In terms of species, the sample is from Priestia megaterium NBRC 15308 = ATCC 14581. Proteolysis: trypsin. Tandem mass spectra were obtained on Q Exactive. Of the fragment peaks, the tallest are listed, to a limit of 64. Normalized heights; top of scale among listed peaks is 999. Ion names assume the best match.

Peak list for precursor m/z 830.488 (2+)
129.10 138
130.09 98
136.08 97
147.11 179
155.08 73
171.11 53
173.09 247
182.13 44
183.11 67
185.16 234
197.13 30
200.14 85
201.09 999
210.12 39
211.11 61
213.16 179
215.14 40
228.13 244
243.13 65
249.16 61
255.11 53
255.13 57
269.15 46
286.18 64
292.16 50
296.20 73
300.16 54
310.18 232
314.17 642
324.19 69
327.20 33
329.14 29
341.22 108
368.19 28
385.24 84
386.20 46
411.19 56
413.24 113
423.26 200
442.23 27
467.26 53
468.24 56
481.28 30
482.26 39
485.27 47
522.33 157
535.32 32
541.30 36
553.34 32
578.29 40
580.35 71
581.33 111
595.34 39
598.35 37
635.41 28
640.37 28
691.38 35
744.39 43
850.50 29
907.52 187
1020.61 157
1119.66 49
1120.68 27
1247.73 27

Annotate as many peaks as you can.
147.11 = y1+ +K; 310.18 = y2+ +Y; 423.26 = y3+ +L; 522.33 = y4+ +V; 635.41 = y5+ +I; 850.50 = y7+ +NT; 907.52 = y8+ +G; 1020.61 = y9+ +I; 1247.73 = y11+ +QV; 201.09 = b2+ +AE; 314.17 = b3+ +L; 413.24 = b4+ +V; 541.30 = b5+ +Q; 640.37 = b6+ +V; 129.10 = y1-H2O+; 130.09 = y1-NH3+; 292.16 = y2-H2O+; 173.09 = a2+; 286.18 = a3+; 385.24 = a4+; 171.11 = internal IG; 185.16 = internal LV-CO; 197.13 = internal TI-H2O; 200.14 = internal VQ-CO; 213.16 = internal LV; 215.14 = internal TI; 228.13 = internal VQ; 243.13 = internal EL; 327.20 = internal VQV; 341.22 = internal LVQ; 386.20 = internal IGNT; 136.08 = immonium Y

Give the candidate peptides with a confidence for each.
AELVQVIGNTIVLYK
ID confidence: confident
Other contenders: none